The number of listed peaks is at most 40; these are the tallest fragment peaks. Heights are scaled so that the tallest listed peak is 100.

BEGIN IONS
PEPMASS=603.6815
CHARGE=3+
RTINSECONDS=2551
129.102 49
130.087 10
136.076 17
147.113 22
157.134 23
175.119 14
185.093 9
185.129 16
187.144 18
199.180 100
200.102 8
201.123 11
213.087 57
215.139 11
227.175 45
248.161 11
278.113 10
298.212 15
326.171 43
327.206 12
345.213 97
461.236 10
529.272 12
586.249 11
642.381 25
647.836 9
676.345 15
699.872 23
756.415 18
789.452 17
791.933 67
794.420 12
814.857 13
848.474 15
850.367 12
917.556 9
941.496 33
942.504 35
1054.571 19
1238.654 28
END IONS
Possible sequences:
- LLALSQEHKFPTVPTK (0.99)
Modified residues: none
Chemical formula: C84H137N21O23
Theoretical neutral mass: 1808.0196 Da
Error: +1.7 ppm
Explained intensity: 59%
Cleavages seen: 9 of 15
Organism: Mus musculus
Precursor neutral mass: 1808.023 Da
Residues the ladder does not order: S5-K9, P11-V13
Peak labels: 129.10 is y1-H2O; 130.09 is y1-NH3; 147.11 is y1; 157.13 is internal LA-CO; 185.13 is internal LA; 199.18 is a2; 201.12 is internal LS; 227.18 is b2; 248.16 is y2; 298.21 is b3; 327.21 is y3-H2O; 345.21 is y3; 642.38 is y6; 699.87 is y12++; 756.42 is y13++; 789.45 is y7; 791.93 is y14++; 848.47 is y15++

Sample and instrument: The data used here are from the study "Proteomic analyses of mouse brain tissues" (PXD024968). The sample under study is from Mus musculus. The peptides come from proteins digested with trypsin. Recorded with HCD fragmentation (instrument: Q Exactive HF).